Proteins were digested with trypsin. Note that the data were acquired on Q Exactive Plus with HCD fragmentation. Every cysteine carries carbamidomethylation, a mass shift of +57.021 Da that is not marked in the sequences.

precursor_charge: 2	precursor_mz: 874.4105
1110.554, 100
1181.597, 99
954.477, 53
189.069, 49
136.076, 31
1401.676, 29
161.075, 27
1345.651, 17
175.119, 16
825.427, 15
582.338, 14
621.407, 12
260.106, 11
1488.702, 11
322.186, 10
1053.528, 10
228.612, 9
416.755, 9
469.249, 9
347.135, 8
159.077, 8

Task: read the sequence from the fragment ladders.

Neutral mass 1746.806 Da (precursor m/z 874.4105, 2+).

y series | from C-terminus | start H2O + H+ (19.018):
y1 175.119: +156.101 = R
y2 322.186: +147.067 = F
y3 469.249: +147.063 = F
y4 582.338: +113.089 = L/I
y6 825.427: +243.089 = a mass that would fit D + Q, or E + N, or G + W
y7 954.477: +129.050 = E
y8 1053.528: +99.051 = V
y9 1110.554: +57.026 = G
y10 1181.597: +71.043 = A
y12 1401.676: +220.079 = a mass that would fit G + Y
y13 1488.702: +87.026 = S
Between the last y ion and the whole peptide (MH+): 259.11 = a mass that would fit C(+57.02) + V, or M + Q

The b series is read from the N-terminus and starts from a proton (1.007):
b2 189.069: +188.062 = a mass that would fit G + M, or S + T
b3 260.106: +71.037 = A
b4 347.135: +87.029 = S

Combined: (188.062 Da)AS(220.079 Da)AGVE(243.089 Da)LFFR. These steps give only the mass of each gap. Leu and Ile weigh the same, so both are written L.

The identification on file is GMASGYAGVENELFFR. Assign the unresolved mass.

188.062 Da is GM, whose residues add up to 188.062.
220.079 Da is GY, whose residues add up to 220.085.
243.089 Da is NE, whose residues add up to 243.086.
Calculated mass 1746.804 Da; observed 1746.806 Da.

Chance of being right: 0.99
Peak annotations:
136.076: imm(Y)
159.077: int. AS
161.075: a2
175.119: y1
189.069: b2
260.106: b3
322.186: y2
347.135: b4
469.249: y3
582.338: y4
825.427: y6
954.477: y7
1053.528: y8
1110.554: y9
1181.597: y10
1401.676: y12
1488.702: y13